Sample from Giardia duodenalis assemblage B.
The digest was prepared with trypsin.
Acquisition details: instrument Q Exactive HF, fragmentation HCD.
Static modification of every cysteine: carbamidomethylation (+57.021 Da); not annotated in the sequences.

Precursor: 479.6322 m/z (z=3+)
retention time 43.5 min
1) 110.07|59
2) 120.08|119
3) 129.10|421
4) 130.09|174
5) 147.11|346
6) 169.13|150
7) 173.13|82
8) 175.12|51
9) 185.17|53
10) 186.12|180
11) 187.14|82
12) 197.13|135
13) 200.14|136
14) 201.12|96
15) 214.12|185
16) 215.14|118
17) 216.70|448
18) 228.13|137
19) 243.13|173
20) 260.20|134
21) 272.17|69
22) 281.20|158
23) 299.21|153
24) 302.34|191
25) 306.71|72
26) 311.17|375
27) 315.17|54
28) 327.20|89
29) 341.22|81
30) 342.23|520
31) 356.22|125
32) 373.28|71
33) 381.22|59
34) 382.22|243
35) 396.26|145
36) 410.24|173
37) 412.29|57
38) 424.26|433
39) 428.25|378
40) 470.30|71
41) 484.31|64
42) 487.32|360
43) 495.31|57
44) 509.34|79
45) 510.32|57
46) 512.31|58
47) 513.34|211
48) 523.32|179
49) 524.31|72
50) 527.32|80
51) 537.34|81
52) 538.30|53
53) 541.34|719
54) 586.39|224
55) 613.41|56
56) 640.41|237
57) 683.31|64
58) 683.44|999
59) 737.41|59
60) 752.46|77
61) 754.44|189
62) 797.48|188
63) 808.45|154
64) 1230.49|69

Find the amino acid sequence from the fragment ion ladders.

The neutral mass is 1435.875 Da for the 3+ precursor at m/z 479.6322.

Beginning at water plus a proton (19.018), read the y ions from the C-terminus:
y1 147.11: +128.09 = K
y2 260.20: +113.09 = L/I
y3 373.28: +113.08 = L/I
y4 487.32: +114.04 = N
y5 586.39: +99.07 = V
y6 683.44: +97.05 = P
y7 797.48: +114.04 = N
Remaining mass between the last y ion and MH+: 639.40 = unidentified residues

b ladder, starting at 1.007 for a proton, read from the N-terminus:
b2 186.12: +185.11 = possibly G + K
b3 299.21: +113.09 = L/I
b4 428.25: +129.04 = E
b5 541.34: +113.09 = L/I
b6 640.41: +99.07 = V
b7 754.44: +114.03 = N

That gives [185.11]LELVNPVNLLK; these steps do not settle the rest. L = Leu or Ile.

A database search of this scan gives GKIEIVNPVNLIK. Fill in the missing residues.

185.11 Da is GK, whose residues add up to 185.116.
The peptide's calculated mass is 1435.876 Da.

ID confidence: 0.99
Peak assignments: 129.10 is y1-H2O+; 130.09 is y1-NH3+; 147.11 is y1+; 169.13 is internal PV-CO; 186.12 is b2+; 187.14 is y3++; 197.13 is internal PV; 200.14 is internal NL-CO; 214.12 is internal VN; 215.14 is internal IE-CO; 228.13 is internal NL; 243.13 is internal IE; 260.20 is y2+; 281.20 is b3-H2O+; 299.21 is b3+; 311.17 is internal VNP; 327.20 is internal IVN; 341.22 is internal NLI; 342.23 is y6++; 356.22 is internal IEI; 373.28 is y3+; 410.24 is b4-H2O+; 424.26 is internal IVNP; 428.25 is b4+; 470.30 is y4-NH3+; 484.31 is internal KIEI; 487.32 is y4+; 513.34 is a5+; 523.32 is b5-H2O+; 524.31 is b5-NH3+; 537.34 is internal PVNLI; 541.34 is b5+; 586.39 is y5+; 640.41 is b6+; 683.44 is y6+; 737.41 is b7-NH3+; 754.44 is b7+; 797.48 is y7+